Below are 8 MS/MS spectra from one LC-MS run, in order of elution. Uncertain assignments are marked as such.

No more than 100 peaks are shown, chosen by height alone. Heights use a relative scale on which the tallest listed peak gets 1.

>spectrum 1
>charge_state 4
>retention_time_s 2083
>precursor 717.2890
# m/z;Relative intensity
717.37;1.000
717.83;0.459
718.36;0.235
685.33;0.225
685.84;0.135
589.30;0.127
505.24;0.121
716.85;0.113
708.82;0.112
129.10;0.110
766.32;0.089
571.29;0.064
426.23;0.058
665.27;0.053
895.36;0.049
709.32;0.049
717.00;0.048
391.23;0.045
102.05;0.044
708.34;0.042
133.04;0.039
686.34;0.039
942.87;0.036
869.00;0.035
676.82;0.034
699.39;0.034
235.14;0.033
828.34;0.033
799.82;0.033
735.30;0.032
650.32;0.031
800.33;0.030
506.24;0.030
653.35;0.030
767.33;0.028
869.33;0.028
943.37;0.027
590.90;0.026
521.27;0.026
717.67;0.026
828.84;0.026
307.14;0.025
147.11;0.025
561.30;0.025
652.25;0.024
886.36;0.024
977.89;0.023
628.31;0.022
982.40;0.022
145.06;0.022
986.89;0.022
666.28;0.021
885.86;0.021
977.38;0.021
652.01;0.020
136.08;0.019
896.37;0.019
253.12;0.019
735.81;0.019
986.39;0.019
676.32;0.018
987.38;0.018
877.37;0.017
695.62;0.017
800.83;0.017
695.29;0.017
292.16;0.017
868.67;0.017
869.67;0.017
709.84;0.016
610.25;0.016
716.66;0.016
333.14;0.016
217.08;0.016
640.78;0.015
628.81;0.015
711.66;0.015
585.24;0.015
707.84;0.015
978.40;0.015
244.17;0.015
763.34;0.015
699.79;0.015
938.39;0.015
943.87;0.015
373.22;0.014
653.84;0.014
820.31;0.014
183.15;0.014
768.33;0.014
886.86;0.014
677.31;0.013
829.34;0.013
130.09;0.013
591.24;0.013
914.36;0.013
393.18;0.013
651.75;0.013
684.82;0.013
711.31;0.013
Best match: KYVPC(cam)DHC(cam)HGSGAEGDGGSETC(cam)PTC(cam)K
P(correct): 0.99
Cleavages seen: 17 of 25
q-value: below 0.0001
From protein: Chaperone protein DnaJ (dnaJ, A0A412XUR8)
Protein positions: 160-185
Stretches of unproven order: K1-Y2, P4-D6, H7-G12
Peak annotations: 505.24 y4+, 129.10 y1-H2O+, 766.32 y6+, 665.27 y5+, 895.36 y7+, 391.23 b3+, 102.05 imm(E), 133.04 imm(C(cam)), 942.87 b18++, 828.34 b15++, 799.82 b14++, 735.30 b13++, 800.33 b14++ 13C, 506.24 y4+ 13C, 767.33 y6+ 13C, 943.37 b18++ 13C, 590.90 b16+++, 828.84 b15++ 13C, 307.14 y2+, 147.11 y1+, 886.36 b16++ 13C, 977.89 b19-H2O++ 13C, 982.40 y8+, 986.89 b19++ 13C, 885.86 b16++, 977.38 b19-H2O++, 136.08 imm(Y), 896.37 y7+ 13C, 253.12 y4++, 735.81 b13++ 13C, 986.39 b19++, 987.38 b19++ 13C2, 877.37 y7-H2O+, 800.83 b14++ 13C2, 292.16 b2+, 333.14 y5++, 978.40 b19-H2O++ 13C2, 763.34 b6+, 699.79 b12++, 943.87 b18++ 13C2, 373.22 b3-H2O+, 820.31 b23+++, 768.33 y6+ 13C2, 886.86 b16++ 13C2, 829.34 b15++ 13C2, 130.09 y1-NH3+, 914.36 b17++

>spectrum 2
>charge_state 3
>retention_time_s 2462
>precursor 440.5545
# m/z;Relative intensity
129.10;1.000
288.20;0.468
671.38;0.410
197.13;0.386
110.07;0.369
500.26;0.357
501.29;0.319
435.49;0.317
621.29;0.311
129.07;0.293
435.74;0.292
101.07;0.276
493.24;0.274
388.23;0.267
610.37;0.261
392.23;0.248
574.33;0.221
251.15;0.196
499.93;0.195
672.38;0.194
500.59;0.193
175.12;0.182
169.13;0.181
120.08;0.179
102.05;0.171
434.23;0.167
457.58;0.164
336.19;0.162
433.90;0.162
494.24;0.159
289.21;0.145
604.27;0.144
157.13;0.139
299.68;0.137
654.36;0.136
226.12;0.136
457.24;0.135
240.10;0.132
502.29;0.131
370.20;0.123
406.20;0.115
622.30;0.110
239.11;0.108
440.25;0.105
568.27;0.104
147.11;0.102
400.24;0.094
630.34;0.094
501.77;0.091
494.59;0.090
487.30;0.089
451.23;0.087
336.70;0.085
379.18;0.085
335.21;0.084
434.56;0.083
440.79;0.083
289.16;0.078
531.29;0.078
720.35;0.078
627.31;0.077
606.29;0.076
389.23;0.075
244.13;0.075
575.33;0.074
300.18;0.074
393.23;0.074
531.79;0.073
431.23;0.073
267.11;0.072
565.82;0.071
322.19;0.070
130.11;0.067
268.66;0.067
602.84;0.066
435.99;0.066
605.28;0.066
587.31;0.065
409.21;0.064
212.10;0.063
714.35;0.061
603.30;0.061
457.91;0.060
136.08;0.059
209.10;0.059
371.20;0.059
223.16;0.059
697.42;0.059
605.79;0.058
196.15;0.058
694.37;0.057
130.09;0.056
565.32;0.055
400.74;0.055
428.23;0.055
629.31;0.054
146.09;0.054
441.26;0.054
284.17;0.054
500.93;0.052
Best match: AIHEIEDDLHK
P(correct): 0.90
Cleavages seen: 6 of 10
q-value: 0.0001
From protein: UvrABC system protein B (uvrB, A0A139L3E3)
Protein positions: 258-268
Stretches of unproven order: A1-I2, I5-E6, D7-L9
Peak annotations: 129.10 y1-H2O+, 110.07 imm(H), 102.05 imm(E), 157.13 a2+, 226.12 b4++, 568.27 y9++, 147.11 y1+, 451.23 b4+, 379.18 y9+++, 627.31 y5+, 322.19 b3+, 130.11 y1-H2O+ 13C, 130.09 y1-NH3+, 284.17 y2+
Probably mixed in: QQFDKPSVVNR, 3+, precursor 439.90. Ions: 175.12 y1+, 289.16 y2+, 388.23 y3+, 487.30 y4+, 574.33 y5+, 671.38 y6+

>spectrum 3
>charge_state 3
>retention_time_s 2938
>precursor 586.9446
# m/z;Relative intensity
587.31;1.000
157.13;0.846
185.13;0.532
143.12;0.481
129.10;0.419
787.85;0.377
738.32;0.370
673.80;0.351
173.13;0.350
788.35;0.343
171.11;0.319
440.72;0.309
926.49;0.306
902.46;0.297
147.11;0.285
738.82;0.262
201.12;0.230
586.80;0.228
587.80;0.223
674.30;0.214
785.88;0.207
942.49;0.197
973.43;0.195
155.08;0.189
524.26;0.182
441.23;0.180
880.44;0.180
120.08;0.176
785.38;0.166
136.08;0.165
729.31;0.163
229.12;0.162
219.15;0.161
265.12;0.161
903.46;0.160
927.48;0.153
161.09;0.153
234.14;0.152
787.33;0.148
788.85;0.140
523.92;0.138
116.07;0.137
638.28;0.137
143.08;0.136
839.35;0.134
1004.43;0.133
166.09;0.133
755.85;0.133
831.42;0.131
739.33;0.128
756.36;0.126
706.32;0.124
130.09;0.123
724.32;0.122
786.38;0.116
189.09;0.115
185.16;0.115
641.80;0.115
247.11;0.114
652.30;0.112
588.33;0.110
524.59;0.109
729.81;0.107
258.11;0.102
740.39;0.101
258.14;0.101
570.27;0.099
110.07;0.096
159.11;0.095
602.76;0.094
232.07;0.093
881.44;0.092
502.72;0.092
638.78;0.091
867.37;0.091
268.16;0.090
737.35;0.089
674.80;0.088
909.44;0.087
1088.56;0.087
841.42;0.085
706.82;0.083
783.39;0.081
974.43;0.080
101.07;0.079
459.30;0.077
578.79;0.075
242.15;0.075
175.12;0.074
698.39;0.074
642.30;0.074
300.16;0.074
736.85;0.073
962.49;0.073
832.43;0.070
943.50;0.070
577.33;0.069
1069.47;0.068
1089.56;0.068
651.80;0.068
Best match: ALVEAAAEHDESLM(ox)EK
P(correct): 0.99
Cleavages seen: 8 of 15
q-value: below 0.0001
Stretches of unproven order: A1-L2, A7-E8, D10-E15
Peak annotations: 157.13 a2+, 185.13 b2+, 129.10 y1-H2O+, 787.85 y14++, 738.32 y13++, 673.80 y12++, 788.35 y14++ 13C, 147.11 y1+, 738.82 y13++ 13C, 674.30 y12++ 13C, 729.31 y13-H2O++, 788.85 y14++ 13C2, 638.28 y11++, 1004.43 y8+, 755.85 y14-CH4SO++, 756.36 y14-CH4SO++ 13C, 706.32 y13-CH4SO++, 130.09 y1-NH3+, 641.80 y12-CH4SO++, 729.81 y13-H2O++ 13C, 258.14 y2-H2O+, 110.07 imm(H), 602.76 y10++, 502.72 y8++, 638.78 y11++ 13C, 867.37 y7+, 674.80 y12++ 13C2, 706.82 y13-CH4SO++ 13C, 642.30 y12-CH4SO++ 13C, 300.16 internal VEA, 1069.47 y9-CH4SO+
Probably mixed in: AVAGAATQSVADQEAIQK, 3+, precursor 586.64. Ions: 171.11 b2+, 242.15 b3+, 588.33 y5+, 831.42 y7+, 902.46 y8+, 1088.56 y10+

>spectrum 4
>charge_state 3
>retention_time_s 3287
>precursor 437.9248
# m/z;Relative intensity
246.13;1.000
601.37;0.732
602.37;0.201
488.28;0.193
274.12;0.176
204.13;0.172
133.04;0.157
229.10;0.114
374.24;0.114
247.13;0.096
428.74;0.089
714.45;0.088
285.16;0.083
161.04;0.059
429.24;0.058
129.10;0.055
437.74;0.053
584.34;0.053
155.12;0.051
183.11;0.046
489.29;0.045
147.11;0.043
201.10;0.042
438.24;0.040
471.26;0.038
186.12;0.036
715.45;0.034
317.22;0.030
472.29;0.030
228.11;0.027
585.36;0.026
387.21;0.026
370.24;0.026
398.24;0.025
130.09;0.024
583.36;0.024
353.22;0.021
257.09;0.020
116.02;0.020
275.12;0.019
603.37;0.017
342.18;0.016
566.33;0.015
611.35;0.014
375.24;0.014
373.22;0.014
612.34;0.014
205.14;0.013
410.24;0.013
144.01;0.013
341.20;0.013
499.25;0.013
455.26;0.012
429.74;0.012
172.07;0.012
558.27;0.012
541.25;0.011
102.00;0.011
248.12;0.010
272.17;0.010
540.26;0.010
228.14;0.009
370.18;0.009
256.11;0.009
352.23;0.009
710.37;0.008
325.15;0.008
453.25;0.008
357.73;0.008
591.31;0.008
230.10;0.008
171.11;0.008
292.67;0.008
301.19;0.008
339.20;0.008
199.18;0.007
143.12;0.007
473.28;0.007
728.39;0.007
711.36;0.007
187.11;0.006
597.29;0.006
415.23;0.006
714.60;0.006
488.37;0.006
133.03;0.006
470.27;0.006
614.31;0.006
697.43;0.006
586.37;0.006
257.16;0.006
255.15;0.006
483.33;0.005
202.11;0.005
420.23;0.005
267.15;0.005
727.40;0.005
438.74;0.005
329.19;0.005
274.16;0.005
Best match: QLKDEILVTPR
P(correct): 0.70
Also possible: RPTLLDVEALGK - 0.10
Peak annotations for the first candidate: 472.29 y4+, 585.36 y5+, 370.24 b3+, 583.36 y10-H2O++, 353.22 b3-NH3+, 373.22 y3+, 455.26 y4-NH3+, 272.17 y2+, 228.14 y4-NH3++, 352.23 b3-H2O+, 710.37 b6-NH3+, 597.29 b5-NH3+, 470.27 b8++, 614.31 b5+, 255.15 y2-NH3+, 727.40 b6+
Probably mixed in: C(cam)ILNGLGK, 2+, precursor 437.74. Ions: 147.11 y1+, 204.13 y2+, 274.12 b2+, 317.22 y3+, 374.24 y4+, 387.21 b3+, 488.28 y5+, 558.27 b5+, 601.37 y6+, 714.45 y7+

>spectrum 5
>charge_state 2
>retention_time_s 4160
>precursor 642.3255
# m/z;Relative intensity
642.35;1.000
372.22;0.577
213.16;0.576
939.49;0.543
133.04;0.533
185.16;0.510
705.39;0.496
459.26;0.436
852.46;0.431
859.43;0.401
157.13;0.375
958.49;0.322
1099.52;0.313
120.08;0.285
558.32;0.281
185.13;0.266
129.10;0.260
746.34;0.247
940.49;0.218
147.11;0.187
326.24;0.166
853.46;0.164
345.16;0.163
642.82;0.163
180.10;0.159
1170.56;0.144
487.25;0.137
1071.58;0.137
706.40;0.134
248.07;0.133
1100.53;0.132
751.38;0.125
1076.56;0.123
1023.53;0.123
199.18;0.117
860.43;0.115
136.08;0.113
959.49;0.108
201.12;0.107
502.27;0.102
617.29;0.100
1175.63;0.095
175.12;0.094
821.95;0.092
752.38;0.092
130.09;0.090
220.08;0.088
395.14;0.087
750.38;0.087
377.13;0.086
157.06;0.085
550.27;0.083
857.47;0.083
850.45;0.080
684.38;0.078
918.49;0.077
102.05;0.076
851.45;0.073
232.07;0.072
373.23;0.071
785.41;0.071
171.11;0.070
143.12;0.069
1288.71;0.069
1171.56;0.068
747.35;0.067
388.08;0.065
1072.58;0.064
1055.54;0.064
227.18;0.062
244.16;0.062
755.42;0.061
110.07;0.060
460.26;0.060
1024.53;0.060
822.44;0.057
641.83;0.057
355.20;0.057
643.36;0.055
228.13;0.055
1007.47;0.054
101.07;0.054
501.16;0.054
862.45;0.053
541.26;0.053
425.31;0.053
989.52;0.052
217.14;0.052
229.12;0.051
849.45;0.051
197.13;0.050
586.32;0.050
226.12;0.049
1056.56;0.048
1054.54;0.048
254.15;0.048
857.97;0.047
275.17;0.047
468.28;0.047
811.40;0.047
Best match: LAC(cam)SFFVSPGAK
P(correct): 0.99
Cleavages seen: 10 of 11
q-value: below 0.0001
Stretches of unproven order: G10-A11
Peak annotations: 372.22 y4+, 939.49 y9+, 133.04 imm(C(cam)), 705.39 y7+, 459.26 y5+, 852.46 y8+, 157.13 a2+, 1099.52 y10+, 120.08 imm(F), 558.32 y6+, 185.13 b2+, 129.10 y1-H2O+, 940.49 y9+ 13C, 147.11 y1+, 853.46 y8+ 13C, 345.16 b3+, 1170.56 y11+, 706.40 y7+ 13C, 1100.53 y10+ 13C, 201.12 y2-NH3+, 130.09 y1-NH3+, 395.14 internal C(cam)SF, 377.13 internal C(cam)SF-H2O, 550.27 y10++, 373.23 y4+ 13C, 1171.56 y11+ 13C, 460.26 y5+ 13C, 355.20 y4-NH3+, 541.26 y10-H2O++, 226.12 internal PGA, 275.17 y3+

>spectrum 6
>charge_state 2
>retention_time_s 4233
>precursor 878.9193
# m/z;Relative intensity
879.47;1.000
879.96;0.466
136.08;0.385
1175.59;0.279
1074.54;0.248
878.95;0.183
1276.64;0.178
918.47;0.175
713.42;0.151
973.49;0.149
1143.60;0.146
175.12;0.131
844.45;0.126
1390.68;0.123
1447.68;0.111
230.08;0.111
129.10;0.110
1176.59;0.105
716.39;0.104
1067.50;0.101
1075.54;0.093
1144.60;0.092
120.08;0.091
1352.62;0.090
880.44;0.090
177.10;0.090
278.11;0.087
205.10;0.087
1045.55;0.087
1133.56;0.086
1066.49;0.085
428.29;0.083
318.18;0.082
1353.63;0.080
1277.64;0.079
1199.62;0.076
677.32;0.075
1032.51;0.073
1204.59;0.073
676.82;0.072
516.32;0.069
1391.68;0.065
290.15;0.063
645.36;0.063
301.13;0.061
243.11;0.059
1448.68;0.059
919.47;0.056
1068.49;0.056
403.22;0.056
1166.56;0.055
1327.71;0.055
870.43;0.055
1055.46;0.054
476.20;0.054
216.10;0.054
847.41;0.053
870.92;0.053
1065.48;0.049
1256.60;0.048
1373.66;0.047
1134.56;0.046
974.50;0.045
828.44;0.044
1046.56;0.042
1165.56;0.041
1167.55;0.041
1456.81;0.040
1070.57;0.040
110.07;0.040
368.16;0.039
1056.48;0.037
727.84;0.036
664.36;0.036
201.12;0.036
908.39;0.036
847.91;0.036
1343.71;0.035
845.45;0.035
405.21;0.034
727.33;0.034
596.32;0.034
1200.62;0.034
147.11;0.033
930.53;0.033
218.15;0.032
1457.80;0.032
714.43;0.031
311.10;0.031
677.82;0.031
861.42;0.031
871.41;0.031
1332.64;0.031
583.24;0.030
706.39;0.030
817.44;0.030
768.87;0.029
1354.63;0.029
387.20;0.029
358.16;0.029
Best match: FGVTPSIFGDASDC(cam)RK
P(correct): 0.99
Cleavages seen: 6 of 15
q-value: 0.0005
From protein: OmpA family protein (DWX27_06550, A0A3E4I2T6)
Protein positions: 195-210
Stretches of unproven order: F1-G2, P5-I7, G9-R15
Peak annotations: 129.10 y1-H2O+, 120.08 imm(F), 1352.62 y12+, 177.10 a2+, 205.10 b2+, 1353.63 y12+ 13C, 677.32 y12++ 13C, 676.82 y12++, 1055.46 y9+, 908.39 y8+, 405.21 b4+, 727.33 y13++, 147.11 y1+, 677.82 y12++ 13C2, 1354.63 y12+ 13C2, 387.20 b4-H2O+

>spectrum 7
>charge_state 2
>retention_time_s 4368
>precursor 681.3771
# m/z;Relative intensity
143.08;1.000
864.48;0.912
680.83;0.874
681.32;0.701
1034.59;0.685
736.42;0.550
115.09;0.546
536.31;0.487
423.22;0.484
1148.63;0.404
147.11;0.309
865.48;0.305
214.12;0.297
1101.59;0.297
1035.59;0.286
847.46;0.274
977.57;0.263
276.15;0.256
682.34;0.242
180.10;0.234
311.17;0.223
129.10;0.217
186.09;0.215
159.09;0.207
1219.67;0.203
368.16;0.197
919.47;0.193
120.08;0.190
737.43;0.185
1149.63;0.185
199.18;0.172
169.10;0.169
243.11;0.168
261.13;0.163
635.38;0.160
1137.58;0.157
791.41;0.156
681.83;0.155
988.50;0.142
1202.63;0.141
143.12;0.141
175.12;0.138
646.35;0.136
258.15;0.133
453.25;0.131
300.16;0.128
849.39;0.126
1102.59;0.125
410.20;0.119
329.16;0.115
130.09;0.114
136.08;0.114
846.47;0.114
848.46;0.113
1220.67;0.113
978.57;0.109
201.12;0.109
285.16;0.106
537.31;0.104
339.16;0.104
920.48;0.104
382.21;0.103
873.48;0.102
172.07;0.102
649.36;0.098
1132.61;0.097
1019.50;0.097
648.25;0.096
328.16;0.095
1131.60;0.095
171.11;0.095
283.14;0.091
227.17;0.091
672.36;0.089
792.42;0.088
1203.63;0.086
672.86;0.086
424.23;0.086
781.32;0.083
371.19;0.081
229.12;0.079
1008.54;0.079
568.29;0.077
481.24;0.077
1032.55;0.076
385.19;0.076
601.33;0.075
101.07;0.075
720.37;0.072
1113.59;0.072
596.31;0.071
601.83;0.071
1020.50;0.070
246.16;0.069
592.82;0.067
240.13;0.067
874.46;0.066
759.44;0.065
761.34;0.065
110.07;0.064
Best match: AAANGLQTVLFEK
P(correct): 0.99
Cleavages seen: 11 of 12
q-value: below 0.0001
Stretches of unproven order: none
Peak annotations: 143.08 b2+, 864.48 y7+, 1034.59 y9+, 736.42 y6+, 115.09 a2+, 536.31 y4+, 423.22 y3+, 1148.63 y10+, 147.11 y1+, 865.48 y7+ 13C, 214.12 b3+, 1035.59 y9+ 13C, 847.46 y7-NH3+, 977.57 y8+, 276.15 y2+, 129.10 y1-H2O+, 186.09 internal AN, 1219.67 y11+, 368.16 b5-NH3+, 120.08 imm(F), 737.43 y6+ 13C, 1149.63 y10+ 13C, 243.11 internal ANG, 635.38 y5+, 1202.63 y11-NH3+, 143.12 internal GL-CO, 258.15 y2-H2O+, 130.09 y1-NH3+, 846.47 y7-H2O+, 848.46 y7-NH3+ 13C, 1220.67 y11+ 13C, 978.57 y8+ 13C, 201.12 internal TV, 285.16 internal NGL, 537.31 y4+ 13C, 172.07 internal NG, 1132.61 y10-NH3+ 13C, 328.16 b4+, 1131.60 y10-NH3+, 171.11 internal GL, 1203.63 y11-NH3+ 13C, 424.23 y3+ 13C, 481.24 b6-NH3+, 385.19 b5+, 601.33 y11-H2O++, 101.07 imm(Q), 601.83 y11-H2O++ 13C

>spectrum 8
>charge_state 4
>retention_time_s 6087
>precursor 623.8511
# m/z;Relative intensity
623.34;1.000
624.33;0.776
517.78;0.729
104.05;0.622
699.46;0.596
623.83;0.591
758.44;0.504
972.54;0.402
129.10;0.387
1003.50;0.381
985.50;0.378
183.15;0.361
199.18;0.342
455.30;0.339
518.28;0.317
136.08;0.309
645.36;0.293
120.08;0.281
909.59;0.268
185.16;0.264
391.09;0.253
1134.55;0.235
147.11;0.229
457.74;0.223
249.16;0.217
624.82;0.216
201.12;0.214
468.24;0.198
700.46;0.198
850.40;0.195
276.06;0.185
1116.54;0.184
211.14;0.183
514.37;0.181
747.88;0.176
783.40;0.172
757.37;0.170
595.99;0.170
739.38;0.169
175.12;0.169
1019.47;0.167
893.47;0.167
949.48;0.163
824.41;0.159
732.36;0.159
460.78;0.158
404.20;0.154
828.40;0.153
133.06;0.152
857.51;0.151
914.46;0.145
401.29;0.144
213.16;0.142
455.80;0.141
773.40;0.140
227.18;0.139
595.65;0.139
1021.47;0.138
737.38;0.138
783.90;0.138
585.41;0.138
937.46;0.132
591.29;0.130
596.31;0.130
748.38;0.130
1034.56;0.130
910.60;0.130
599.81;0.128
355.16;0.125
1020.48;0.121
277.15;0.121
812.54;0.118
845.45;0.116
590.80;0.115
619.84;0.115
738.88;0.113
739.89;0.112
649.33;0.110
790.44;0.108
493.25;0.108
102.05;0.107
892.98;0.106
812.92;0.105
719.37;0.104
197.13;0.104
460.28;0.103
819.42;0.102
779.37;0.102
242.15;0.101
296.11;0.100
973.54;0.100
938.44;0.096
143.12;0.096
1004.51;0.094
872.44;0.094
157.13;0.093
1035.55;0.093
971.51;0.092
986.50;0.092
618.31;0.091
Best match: QINEEIVRDTVASGAPINAILLR
P(correct): 0.90
Cleavages seen: 10 of 22
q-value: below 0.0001
Stretches of unproven order: Q1-I2, N3-T10, A12-A15
Peak annotations: 699.46 y6+, 455.30 y8++, 909.59 y8+, 700.46 y6+ 13C, 514.37 y4+, 747.88 b14-H2O++, 783.40 b15-H2O++, 175.12 y1+, 401.29 y3+, 455.80 y8++ 13C, 783.90 b15-H2O++ 13C, 585.41 y5+, 591.29 b10-NH3++, 748.38 b14-H2O++ 13C, 910.60 y8+ 13C, 599.81 b10++, 812.54 y7+, 590.80 b10-H2O++, 649.33 b11++, 102.05 imm(E), 719.37 b13-H2O++, 242.15 b2+

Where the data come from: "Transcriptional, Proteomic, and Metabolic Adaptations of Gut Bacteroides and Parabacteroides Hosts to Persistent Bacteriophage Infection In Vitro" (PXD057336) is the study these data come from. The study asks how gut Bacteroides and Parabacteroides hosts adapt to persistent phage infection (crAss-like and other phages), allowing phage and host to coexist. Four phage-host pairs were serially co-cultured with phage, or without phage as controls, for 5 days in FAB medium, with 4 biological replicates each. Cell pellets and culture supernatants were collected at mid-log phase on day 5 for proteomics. Digestion of the proteins employed trypsin. Fragmentation was carried out by HCD, with Orbitrap Exploris 480 as the instrument.